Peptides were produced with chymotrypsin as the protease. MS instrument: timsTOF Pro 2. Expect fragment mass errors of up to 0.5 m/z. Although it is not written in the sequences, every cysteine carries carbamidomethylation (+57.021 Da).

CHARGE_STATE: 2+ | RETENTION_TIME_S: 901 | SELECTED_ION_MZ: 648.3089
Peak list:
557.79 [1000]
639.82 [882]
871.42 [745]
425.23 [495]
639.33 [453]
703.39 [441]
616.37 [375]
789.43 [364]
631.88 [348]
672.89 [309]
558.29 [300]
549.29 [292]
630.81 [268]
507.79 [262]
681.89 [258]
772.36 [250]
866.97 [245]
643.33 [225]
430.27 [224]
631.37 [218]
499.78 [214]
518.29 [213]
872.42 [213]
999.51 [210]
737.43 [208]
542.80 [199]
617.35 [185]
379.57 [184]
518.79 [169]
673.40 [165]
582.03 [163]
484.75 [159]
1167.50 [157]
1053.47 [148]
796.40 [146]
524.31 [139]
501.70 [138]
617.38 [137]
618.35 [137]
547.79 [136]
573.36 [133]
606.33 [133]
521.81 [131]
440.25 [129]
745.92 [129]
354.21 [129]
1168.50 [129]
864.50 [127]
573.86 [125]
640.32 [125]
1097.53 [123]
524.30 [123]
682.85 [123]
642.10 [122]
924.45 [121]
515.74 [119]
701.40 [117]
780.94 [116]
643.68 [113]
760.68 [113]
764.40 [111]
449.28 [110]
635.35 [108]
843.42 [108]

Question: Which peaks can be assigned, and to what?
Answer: y3 = 425.23, y4 = 524.31, b10 2+ = 557.79, y5-H2O = 635.35, prec-H2O 2+ = 639.33, b6 = 643.33, b7 = 772.36, b8 = 871.42, b8 M+1 = 872.42, b9 = 999.51, y9 = 1053.47, b10-NH3 = 1097.53, y10 = 1167.50, y10 M+1 = 1168.50

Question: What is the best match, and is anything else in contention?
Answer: KNGDLDEVKDY (confidence 0.99)

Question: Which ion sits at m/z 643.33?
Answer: Identity of m/z 643.33: b6 - the first 6 residues (KNGDLD), charge 1+.

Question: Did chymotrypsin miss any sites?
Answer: Uncut after L5; total 1.